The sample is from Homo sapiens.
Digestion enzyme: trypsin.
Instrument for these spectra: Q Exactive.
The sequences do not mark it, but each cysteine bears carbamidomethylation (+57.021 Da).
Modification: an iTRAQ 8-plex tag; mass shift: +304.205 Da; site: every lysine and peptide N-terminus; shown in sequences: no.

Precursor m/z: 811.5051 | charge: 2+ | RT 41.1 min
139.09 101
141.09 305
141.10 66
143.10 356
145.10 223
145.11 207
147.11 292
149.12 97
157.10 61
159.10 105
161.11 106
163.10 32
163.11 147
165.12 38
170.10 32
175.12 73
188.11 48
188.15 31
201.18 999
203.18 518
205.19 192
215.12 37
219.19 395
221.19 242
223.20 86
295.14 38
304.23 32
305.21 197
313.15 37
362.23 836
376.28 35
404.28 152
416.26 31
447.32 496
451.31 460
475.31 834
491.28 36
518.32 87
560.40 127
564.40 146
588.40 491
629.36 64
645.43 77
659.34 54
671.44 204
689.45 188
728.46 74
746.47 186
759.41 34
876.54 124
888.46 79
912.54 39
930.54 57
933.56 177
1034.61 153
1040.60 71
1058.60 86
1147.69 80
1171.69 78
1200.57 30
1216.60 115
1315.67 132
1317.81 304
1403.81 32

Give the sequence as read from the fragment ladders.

The precursor ion at m/z 811.5051 carries charge 2+, so its neutral mass is 1620.996 Da.

y series read C-terminus first; origin at water plus a proton (19.018):
y1 451.31: +432.29 = K(+304.21)
y2 564.40: +113.09 = L/I
y(n) 876.54: +312.14 = a gap, not read here
y(n) 933.56: +57.02 = G
y(n) 1034.61: +101.05 = T
y(n) 1147.69: +113.08 = L/I
MH+ exceeds the last y ion by 474.31, corresponding to a gap consistent with A + V, or G + L/I, after taking off the terminal +304.21

b ladder, starting at 1.007 for a proton, read from the N-terminus:
b1 362.23: +361.22 = G with the terminal +304.21
b2 475.31: +113.08 = L/I
b3 588.40: +113.09 = L/I
b4 689.45: +101.05 = T
b5 746.47: +57.02 = G
b7 930.54: +184.07 = a gap consistent with P + S
b8 1058.60: +128.06 = Q
b9 1171.69: +113.09 = L/I
Interval from the last b ion to the full peptide (MH+ less H2O): 432.30 = K(+304.21)

These steps get as far as GLLTG<gap 184.07>QLK, leaving the gaps open. Each L may be isoleucine.

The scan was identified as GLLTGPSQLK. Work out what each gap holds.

184.07 = PS (calculated 184.085)
The peptide's calculated mass is 1621.002 Da.

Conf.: confident, 99%
Explained peaks:
- 362.23: b1
- 475.31: b2
- 447.32: a2
- 588.40: b3
- 451.31: y1
- 671.44: b4-H2O
- 305.21: intact tag
- 689.45: b4
- 746.47: b5
- 933.56: y6
- 1034.61: y7
- 564.40: y2
- 560.40: a3
- 876.54: y5
- 1058.60: b8
- 1147.69: y8
- 1171.69: b9
- 728.46: b5-H2O
- 1040.60: b8-H2O
- 930.54: b7
- 912.54: b7-H2O
- 295.14: PSQ-H2O internal
- 313.15: PSQ internal